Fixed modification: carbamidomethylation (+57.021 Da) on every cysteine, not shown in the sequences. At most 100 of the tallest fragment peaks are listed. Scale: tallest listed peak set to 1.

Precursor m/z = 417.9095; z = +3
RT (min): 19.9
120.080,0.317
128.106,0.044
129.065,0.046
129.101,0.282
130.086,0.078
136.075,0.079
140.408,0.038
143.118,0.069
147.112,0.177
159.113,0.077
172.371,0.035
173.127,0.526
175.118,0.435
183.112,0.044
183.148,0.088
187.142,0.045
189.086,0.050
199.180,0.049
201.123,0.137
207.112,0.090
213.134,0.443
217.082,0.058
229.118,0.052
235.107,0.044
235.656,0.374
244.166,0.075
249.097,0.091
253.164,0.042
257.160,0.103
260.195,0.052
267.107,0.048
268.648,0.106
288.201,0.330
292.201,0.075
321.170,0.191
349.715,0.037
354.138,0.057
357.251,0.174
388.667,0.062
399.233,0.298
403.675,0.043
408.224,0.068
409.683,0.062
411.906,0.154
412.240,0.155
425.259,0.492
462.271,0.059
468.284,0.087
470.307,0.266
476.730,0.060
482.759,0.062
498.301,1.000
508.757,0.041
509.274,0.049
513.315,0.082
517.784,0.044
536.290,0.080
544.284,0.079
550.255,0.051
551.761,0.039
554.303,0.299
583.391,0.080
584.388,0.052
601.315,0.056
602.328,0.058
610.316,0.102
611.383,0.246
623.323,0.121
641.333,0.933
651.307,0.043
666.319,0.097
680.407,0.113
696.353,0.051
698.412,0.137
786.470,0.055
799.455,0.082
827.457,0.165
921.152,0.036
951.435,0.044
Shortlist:
- LREVISEHIR, almost certain
Mods: none
Precursor mass error: -2.3 ppm
Organism: Caenorhabditis elegans
Observed mass: 1250.707 Da
Order taken from the database: L1-E3
Annotated peaks:
173.127	internal IS-CO
175.118	y1
183.112	internal IS-H2O
189.086	internal SE-CO
201.123	internal IS
213.134	y3++
217.082	internal SE
229.118	internal EV
249.097	internal EH-H2O
253.164	b2-NH3
267.107	internal EH
268.648	y4-H2O++
288.201	y2
321.170	y5++
349.715	b6++
354.138	internal SEH
399.233	b3
411.906	precursor-H2O+++
412.240	precursor-H2O+++ iso1
425.259	y3
470.307	a4
482.759	b8++
498.301	b4
536.290	y4-H2O
554.303	y4
583.391	a5
611.383	b5
623.323	y5-H2O
641.333	y5
680.407	b6-H2O
698.412	b6
827.457	b7

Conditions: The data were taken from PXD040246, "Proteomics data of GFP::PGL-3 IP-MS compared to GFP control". The analysed material came from Caenorhabditis elegans. The sample: material: embryos; treatment: heat stress (26 °C); extract: GFP-Trap immunoprecipitation. The proteins were cleaved with trypsin. Acquired on Orbitrap Exploris 480 with HCD.